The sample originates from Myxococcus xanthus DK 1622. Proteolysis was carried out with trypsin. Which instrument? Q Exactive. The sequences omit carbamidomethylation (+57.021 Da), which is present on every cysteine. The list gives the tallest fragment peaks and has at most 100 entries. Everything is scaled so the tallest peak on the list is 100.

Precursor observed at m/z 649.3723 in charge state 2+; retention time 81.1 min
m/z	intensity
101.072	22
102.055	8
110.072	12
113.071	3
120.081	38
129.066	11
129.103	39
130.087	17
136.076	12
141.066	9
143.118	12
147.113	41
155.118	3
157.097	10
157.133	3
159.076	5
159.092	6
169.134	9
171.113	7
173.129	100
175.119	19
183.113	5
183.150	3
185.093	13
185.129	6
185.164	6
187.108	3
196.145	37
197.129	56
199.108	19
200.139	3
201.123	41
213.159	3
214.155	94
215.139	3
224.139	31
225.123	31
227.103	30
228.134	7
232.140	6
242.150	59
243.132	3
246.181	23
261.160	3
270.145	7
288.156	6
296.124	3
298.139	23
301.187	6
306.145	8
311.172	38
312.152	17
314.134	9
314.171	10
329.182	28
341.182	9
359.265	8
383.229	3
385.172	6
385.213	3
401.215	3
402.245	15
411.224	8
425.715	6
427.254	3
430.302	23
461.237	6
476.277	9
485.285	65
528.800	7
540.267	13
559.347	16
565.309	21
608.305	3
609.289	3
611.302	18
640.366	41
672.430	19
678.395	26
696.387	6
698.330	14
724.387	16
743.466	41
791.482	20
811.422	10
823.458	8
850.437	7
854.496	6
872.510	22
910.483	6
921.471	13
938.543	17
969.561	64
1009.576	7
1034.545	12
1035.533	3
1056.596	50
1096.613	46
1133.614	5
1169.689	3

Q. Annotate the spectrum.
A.
y1	147.113
y2	246.181
y3	359.265
y4	430.302
y5	559.347
y6	672.430
y7	743.466
y8	872.510
y9	969.561
y9^2+	485.285
y10	1056.596
y10^2+	528.800
y11	1169.689
b2	242.150
b3	329.182
y1-H2O	129.103
y1-NH3	130.087
y8-H2O	854.496
y9-H2O^2+	476.277
b2-H2O	224.139
b2-NH3	225.123
b3-H2O	311.172
b3-NH3	312.152
b6-H2O	608.305
b6-NH3	609.289
b8-H2O	850.437
b9-H2O	921.471
b10-H2O	1034.545
b10-NH3	1035.533
b11-H2O	1133.614
a1	101.072
a2	214.155
a3	301.187
parent-H2O^2+	640.366
SP-CO internal	157.097
AL-CO internal	157.133
LS-CO internal	173.129
LS-H2O internal	183.113
SP internal	185.093
AL internal	185.129
LV-CO internal	185.164
PE-CO internal	199.108
LS internal	201.123
LV internal	213.159
LE-CO internal	215.139
PE internal	227.103
LE internal	243.132
SPE-H2O internal	296.124
PEA internal	298.139
SPE internal	314.134
EAL internal	314.171
SPEA internal	385.172
PEAL internal	411.224
LEAL internal	427.254
PEALE internal	540.267
PEALEA internal	611.302
immonium E	102.055

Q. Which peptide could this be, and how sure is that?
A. QLSPEALEALVK (99%)